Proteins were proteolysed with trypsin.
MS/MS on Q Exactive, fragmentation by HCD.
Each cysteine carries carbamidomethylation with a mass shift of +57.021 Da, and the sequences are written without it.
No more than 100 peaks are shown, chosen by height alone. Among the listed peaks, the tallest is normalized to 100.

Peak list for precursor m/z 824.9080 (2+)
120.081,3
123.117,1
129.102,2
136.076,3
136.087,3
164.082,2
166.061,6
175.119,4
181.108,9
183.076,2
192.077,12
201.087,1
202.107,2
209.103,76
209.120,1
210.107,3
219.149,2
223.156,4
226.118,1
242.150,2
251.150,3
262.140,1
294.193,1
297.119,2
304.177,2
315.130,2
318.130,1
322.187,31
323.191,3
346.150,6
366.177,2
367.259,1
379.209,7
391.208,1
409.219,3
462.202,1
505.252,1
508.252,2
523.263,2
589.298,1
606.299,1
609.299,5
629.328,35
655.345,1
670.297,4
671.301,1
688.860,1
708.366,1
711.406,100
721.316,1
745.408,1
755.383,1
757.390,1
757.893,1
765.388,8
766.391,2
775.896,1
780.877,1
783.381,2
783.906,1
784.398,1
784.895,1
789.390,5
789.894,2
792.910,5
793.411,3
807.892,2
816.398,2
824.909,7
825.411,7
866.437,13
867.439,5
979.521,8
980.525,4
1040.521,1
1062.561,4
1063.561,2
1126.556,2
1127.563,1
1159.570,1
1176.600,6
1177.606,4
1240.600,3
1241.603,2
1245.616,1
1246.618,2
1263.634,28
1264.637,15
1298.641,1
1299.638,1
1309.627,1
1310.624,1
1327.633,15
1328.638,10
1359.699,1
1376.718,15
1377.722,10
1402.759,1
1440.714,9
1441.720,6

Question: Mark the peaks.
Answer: 175.119 -> y1, 379.209 -> y3, 508.252 -> y4, 609.299 -> y5, 708.366 -> y6, 765.388 -> y7, 866.437 -> y8, 979.521 -> y9, 1126.556 -> y10, 1240.600 -> y11, 1440.714 -> y13, 789.390 -> y14^2, 209.103 -> b2, 322.187 -> b3, 409.219 -> b4, 523.263 -> b5, 670.297 -> b6, 783.381 -> b7, 1040.521 -> b10, 1327.633 -> b13, 1062.561 -> y10-CH4SO, 1176.600 -> y11-CH4SO, 1263.634 -> y12-CH4SO, 1376.718 -> y13-CH4SO, 757.390 -> y14-CH4SO^2, 780.877 -> y14-NH3^2, 304.177 -> b3-H2O, 391.208 -> b4-H2O, 505.252 -> b5-H2O, 606.299 -> b6-CH4SO, 1309.627 -> b13-H2O, 181.108 -> a2, 294.193 -> a3, 755.383 -> a7, 1299.638 -> a13, 792.910 -> precursor-CH4SO^2, 816.398 -> precursor-NH3^2, 824.909 -> precursor^2, 223.156 -> int(HI-CO), 251.150 -> int(HI), 462.202 -> int(ISNM(ox)), 120.081 -> imm(F), 210.107 -> b2 M+1, 323.191 -> b3 M+1, 671.301 -> b6 M+1, 766.391 -> y7 M+1, 789.894 -> y14^2 M+1, 793.411 -> precursor-CH4SO^2 M+1, 825.411 -> precursor^2 M+1, 867.439 -> y8 M+1, 980.525 -> y9 M+1, 1063.561 -> y10-CH4SO M+1, 1127.563 -> y10 M+1, 1177.606 -> y11-CH4SO M+1, 1241.603 -> y11 M+1, 1264.637 -> y12-CH4SO M+1, 1328.638 -> b13 M+1, 1377.722 -> y13-CH4SO M+1, 1441.720 -> y13 M+1

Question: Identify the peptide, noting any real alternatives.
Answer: AHISNM(ox)ITGVTEGFR
Certainty: secure, 99%
Runners-up: none in contention

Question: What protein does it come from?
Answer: Large ribosomal subunit protein uL6 (rpl6, O26127, Methanothermobacter thermautotrophicus), residues 72 to 86.

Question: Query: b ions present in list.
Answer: b2, b3, b4, b5, b6, b7, b10 and b13.